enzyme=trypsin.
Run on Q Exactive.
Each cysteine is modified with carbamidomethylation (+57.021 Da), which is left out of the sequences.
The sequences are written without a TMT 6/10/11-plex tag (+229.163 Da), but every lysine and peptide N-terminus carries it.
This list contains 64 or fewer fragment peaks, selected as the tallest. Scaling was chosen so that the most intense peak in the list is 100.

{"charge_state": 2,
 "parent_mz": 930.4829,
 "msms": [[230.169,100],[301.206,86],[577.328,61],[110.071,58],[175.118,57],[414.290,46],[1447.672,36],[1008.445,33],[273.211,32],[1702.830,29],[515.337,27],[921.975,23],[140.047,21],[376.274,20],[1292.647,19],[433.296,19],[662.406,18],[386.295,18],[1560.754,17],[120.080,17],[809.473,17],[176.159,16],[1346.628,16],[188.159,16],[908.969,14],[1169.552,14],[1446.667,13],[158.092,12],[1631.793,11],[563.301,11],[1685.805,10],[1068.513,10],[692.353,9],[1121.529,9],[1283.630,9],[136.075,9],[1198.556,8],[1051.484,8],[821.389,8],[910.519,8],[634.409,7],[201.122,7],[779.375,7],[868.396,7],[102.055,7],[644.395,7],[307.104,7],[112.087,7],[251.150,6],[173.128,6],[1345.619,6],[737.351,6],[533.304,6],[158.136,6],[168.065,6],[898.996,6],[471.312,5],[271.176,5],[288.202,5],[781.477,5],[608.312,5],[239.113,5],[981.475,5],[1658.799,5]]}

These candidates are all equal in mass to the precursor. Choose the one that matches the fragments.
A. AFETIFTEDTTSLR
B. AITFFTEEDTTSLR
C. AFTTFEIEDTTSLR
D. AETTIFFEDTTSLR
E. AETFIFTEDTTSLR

Option B.

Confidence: secure
Ion assignments: E immonium = 102.055, R-NH3 immonium = 112.087, F immonium = 120.080, y1-NH3 = 158.092, internal SL-CO = 173.128, y1 = 175.118, internal SL = 201.122, intact tag = 230.169, y2-NH3 = 271.176, a1 = 273.211, y2 = 288.202, b1 = 301.206, a2 = 386.295, b2 = 414.290, b3 = 515.337, y5 = 577.328, a4 = 634.409, b4-H2O = 644.395, b4 = 662.406, y6 = 692.353, a5 = 781.477, b5 = 809.473, y7 = 821.389, b6 = 910.519, y9 = 1051.484, y10 = 1198.556, b9 = 1283.630, y11 = 1345.619, y12 = 1446.667